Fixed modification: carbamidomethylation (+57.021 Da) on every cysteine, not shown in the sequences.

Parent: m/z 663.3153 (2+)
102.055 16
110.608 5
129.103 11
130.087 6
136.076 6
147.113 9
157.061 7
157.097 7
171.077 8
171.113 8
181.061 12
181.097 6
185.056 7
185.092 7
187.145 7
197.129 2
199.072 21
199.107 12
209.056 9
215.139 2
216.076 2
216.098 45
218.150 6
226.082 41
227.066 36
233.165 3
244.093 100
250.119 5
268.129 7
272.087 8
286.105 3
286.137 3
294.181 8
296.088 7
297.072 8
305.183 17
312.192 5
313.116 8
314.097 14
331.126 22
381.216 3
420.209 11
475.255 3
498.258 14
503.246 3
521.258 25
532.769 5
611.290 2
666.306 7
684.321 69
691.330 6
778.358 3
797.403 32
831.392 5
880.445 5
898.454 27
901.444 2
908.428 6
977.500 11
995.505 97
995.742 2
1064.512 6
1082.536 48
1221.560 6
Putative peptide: NESPTIYTDSAK (confident, 99%)
Modifications: none
Molecular formula: C56H88N14O23
Error: +1.0 ppm
Intensity explained: 84%
Source protein: Glycogen biosynthesis protein (glgD, Q18A80)
Location: 282-293
Stretches of unproven order: N1-E2
Assignments:
b2: 244.093
y9: 995.505
y6: 684.321
y10: 1082.536
a2: 216.098
b2-H2O: 226.082
b2-NH3: 227.066
y7: 797.403
y8: 898.454
y5: 521.258
b3: 331.126
y3: 305.183
imm E: 102.055
b3-NH3: 314.097
y9²⁺: 498.258
internal-PT: 199.107
y4: 420.209
y9-H2O: 977.500
y1-H2O: 129.103
y1: 147.113
b3-H2O: 313.116
internal-PTI-H2O: 294.181
internal-PT-CO: 171.113
internal-SP: 185.092
y6-H2O: 666.306
internal-SP-CO: 157.097
internal-TI-CO: 187.145
internal-PT-H2O: 181.097
internal-PTIYTD: 691.330
y2: 218.150
imm Y: 136.076
y1-NH3: 130.087
y10-H2O²⁺: 532.769
internal-PTI: 312.192
y8-H2O: 880.445
y5-H2O: 503.246
internal-PTIY: 475.255
internal-TI-H2O: 197.129
internal-TI: 215.139

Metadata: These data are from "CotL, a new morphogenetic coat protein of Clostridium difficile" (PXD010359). organism=Clostridioides difficile 630. The sample: strain: 630; material: spores; extract: total spore proteins, urea 8 M. The digestion used trypsin. Instrument used: Q Exactive HF. Fragmentation used: HCD.